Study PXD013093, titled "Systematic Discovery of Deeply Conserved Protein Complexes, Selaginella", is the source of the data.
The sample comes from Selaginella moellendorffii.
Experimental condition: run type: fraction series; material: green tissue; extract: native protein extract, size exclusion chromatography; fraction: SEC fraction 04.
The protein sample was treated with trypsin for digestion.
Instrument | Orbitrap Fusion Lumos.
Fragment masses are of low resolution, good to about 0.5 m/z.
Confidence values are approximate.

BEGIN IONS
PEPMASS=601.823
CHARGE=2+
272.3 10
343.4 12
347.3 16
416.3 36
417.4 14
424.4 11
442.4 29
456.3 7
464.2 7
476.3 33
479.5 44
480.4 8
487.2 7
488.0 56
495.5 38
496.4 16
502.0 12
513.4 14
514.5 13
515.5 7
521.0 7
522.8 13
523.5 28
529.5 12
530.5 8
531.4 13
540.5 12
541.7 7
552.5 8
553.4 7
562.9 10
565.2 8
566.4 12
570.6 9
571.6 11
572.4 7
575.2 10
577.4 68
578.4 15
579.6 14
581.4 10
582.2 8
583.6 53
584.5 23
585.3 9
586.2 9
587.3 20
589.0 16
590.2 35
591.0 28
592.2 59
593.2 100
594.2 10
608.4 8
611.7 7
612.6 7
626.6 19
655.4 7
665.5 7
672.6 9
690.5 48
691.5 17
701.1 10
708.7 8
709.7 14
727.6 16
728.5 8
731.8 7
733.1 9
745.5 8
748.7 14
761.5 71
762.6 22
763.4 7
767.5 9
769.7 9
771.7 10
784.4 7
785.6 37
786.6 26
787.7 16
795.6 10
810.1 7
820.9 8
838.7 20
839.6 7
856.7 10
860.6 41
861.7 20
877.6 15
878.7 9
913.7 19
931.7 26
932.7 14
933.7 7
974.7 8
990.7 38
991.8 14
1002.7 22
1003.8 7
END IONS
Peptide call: SIAAVAITEGDR (99%)
Modifications: none; Calculated monoisotopic mass: 1201.6303 Da; Explained intensity: 37%; Source protein: SLC26A/SulP transporter domain-containing protein (SELMODRAFT_228503, D8S3I3); Position in protein: 75-86; Observed mass: 1201.631 Da; Residues whose order the peaks leave open: S1-I2, G10-R12
Identified fragments:
b3 272.3
b4 343.4
y3 347.3
b5-H2O 424.4
b5 442.4
y4 476.3
y10++ 502.0
b6 513.4
y5 577.4
y5 iso1 578.4
p-H2O++ 593.2
b7 626.6
y6 690.5
y6 iso1 691.5
b8 727.6
b8 iso1 728.5
y7 761.5
y7 iso1 762.6
b9 856.7
y8 860.6
y8 iso1 861.7
y9 931.7
y9 iso1 932.7
y10 1002.7
y10 iso1 1003.8